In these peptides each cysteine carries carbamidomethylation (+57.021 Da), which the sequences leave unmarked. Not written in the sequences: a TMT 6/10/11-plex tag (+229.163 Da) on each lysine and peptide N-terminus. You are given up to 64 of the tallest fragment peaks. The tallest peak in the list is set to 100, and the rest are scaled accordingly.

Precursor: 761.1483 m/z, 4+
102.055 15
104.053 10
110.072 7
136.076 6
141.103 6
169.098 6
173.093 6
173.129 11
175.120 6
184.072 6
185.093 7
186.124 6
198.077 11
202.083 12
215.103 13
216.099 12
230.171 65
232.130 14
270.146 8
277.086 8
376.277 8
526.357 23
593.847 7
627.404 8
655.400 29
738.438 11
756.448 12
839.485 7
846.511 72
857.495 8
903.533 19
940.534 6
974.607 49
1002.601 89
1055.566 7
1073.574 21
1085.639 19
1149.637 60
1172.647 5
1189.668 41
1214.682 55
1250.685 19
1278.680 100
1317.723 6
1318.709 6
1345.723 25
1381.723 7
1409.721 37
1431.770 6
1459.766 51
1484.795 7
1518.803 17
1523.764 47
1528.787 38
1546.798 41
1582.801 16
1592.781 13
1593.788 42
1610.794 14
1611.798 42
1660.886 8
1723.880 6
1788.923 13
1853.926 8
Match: SGKDGVM(ox)EMNSIEPAKETTTNV, probability 0.99
Calculated monoisotopic mass: 3040.5665 Da; Share of listed intensity explained: 77%; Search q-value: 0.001; Observed mass: 3040.564 Da; Order not shown by the fragments: S1-D4, P14-T20, N21-V22
Annotated peaks: 232.130 -> y_2 +NV, 1189.668 -> y_9, 1318.709 -> y_10 +E, 846.511 -> b_4, 903.533 -> b_5 +G, 1002.601 -> b_6 +V, 1149.637 -> b_7 +M(ox), 1278.680 -> b_8 +E, 1409.721 -> b_9 +M, 1523.764 -> b_10 +N, 1610.794 -> b_11 +S, 1723.880 -> b_12 +I, 215.103 -> y_2-NH3, 1172.647 -> y_9-NH3, 1085.639 -> b_7-CH4SO, 1214.682 -> b_8-CH4SO, 1345.723 -> b_9-CH4SO, 1459.766 -> b_10-CH4SO, 1546.798 -> b_11-CH4SO, 1592.781 -> b_11-H2O, 1788.923 -> b_13-CH4SO, 974.607 -> a_6, 1250.685 -> a_8, 1381.723 -> a_9, 1582.801 -> a_11, 141.103 -> int PA-CO, 169.098 -> int PA, 184.072 -> int NS-H2O, 202.083 -> int NS, 216.099 -> int TN, 277.086 -> int M(ox)E, 526.357 -> int PAK, 655.400 -> int EPAK, 756.448 -> int PAKET, 857.495 -> int PAKETT, 102.055 -> immonium E, 104.053 -> immonium M, 230.171 -> intact tag

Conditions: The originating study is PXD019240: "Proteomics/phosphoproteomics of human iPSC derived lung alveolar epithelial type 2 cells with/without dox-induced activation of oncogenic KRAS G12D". The sample derives from Homo sapiens. Digestion was done with trypsin. Mass spectrometer used: Q Exactive HF-X. Multiply charged fragments may be listed at their singly charged m/z, since the data were charge-deconvoluted.